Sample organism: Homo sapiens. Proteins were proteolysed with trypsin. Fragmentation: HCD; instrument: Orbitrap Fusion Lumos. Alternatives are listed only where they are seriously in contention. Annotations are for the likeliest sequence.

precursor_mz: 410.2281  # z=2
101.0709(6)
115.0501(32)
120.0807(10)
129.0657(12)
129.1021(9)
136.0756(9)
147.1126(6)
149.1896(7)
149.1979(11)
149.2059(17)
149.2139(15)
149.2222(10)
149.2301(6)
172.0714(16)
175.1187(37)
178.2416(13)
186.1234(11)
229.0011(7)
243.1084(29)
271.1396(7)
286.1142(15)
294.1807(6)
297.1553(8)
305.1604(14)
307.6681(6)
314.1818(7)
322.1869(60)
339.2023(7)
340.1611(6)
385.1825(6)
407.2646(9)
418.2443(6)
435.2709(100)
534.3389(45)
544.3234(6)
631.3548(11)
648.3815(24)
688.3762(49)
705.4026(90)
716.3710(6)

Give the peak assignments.
y1 +R 175.1187, y2 +F 322.1869, y3 +I 435.2709, y4 +V 534.3389, y5 +N 648.3815, y6 +G 705.4026, b1 +[+43.0058]-A 115.0501, b2 +G 172.0714, b3 +N 286.1142, b4 +V 385.1825, y2-NH3 305.1604, y3-NH3 418.2443, y5-NH3 631.3548, y6-NH3 688.3762, int. GNV 271.1396, immonium F 120.0807

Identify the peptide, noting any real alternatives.
[+43.0058]-AGNVIFR
Confidence: good

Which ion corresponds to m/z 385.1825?
At m/z 385.1825: b4, corresponding to the first 4 residues (AGNV), charge 1+.

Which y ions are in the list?
y1, y2, y3, y4, y5 and y6.